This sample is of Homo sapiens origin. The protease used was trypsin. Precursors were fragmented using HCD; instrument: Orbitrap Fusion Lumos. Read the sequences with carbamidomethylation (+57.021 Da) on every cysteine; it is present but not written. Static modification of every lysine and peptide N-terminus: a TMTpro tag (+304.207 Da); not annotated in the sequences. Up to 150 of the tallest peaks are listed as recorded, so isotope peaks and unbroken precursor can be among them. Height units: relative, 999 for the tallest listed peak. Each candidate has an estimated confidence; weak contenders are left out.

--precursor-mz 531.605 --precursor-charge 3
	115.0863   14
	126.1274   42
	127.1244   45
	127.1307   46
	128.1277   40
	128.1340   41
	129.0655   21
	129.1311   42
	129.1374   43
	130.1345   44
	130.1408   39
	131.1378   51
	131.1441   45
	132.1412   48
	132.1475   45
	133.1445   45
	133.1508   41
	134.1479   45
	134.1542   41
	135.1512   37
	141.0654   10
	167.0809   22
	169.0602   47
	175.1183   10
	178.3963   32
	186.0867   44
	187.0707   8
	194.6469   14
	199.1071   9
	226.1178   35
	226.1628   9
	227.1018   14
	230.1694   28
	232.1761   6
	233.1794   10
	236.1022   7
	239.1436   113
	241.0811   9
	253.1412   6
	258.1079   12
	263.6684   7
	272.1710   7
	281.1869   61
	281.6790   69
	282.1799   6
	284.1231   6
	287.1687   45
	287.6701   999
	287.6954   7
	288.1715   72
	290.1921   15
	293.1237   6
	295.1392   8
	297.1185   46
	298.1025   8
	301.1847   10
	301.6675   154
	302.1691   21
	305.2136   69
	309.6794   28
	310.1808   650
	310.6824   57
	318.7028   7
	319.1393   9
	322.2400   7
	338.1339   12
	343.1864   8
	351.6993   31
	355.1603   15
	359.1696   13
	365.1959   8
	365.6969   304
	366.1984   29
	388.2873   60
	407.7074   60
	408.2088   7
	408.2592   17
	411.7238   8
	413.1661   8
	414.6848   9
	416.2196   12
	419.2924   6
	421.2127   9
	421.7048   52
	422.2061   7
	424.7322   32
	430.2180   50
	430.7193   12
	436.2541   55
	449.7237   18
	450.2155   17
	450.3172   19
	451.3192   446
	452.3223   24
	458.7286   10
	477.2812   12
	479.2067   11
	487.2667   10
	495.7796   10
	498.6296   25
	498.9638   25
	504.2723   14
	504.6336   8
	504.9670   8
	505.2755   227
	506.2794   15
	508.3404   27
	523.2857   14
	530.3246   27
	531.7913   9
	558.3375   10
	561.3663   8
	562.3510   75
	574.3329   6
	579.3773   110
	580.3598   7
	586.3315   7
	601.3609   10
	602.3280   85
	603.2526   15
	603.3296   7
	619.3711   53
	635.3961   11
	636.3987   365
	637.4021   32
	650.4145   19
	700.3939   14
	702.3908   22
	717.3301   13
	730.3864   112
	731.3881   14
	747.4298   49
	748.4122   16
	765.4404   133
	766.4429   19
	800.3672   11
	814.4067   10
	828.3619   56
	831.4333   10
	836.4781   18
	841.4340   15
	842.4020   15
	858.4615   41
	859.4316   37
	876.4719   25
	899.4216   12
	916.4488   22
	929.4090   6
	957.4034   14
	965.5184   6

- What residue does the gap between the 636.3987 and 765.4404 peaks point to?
  The spacing comes out at 129.0417. That corresponds to glutamate (E), residue mass 129.0426.

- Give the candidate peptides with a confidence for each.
  1. MS[Phospho]PQEGQK: 99%

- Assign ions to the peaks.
  y1 (451.3192), y3 (636.3987), b2-H3PO4 (505.2755), y4 (765.4404), b4-H3PO4 (730.3864), y2 (579.3773), b3-H3PO4 (602.3280), y2-NH3 (562.3510), cleaved tag (305.2136), y2-NH3++ (281.6790), b4 (828.3619), b1 (436.2541), y3-NH3 (619.3711), reporter ion (131.1378), y4-H2O (747.4298), reporter ion (132.1412), reporter ion (127.1307), reporter ion (133.1445), reporter ion (131.1441), reporter ion (132.1475), reporter ion (127.1244), reporter ion (134.1479), reporter ion (130.1345), reporter ion (129.1374), reporter ion (129.1311), reporter ion (126.1274), reporter ion (128.1340), reporter ion (134.1542), reporter ion (133.1508), reporter ion (128.1277), reporter ion (130.1408), reporter ion (135.1512), b5-H3PO4 (859.4316), y3 isotope (637.4021), y5-NH3 (876.4719), y1 isotope (452.3223), b6-H3PO4 (916.4488), y4 isotope (766.4429), a1 (408.2592), y4-NH3 (748.4122), internal-PQE (355.1603), y2++ (290.1921), b2-H3PO4 isotope (506.2794), b2 (603.2526), b4-H3PO4 isotope (731.3881), b5 (957.4034), a4 (800.3672), y6++ (495.7796), y6-NH3++ (487.2667), y1++ (226.1628), y2-H2O (561.3663), y3++ (318.7028), b3-H3PO4 isotope (603.3296), y2-NH3++ isotope (282.1799), a5 (929.4090)

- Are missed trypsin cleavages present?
  No, none.

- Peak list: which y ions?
  y1, y2, y3, y4 and y6.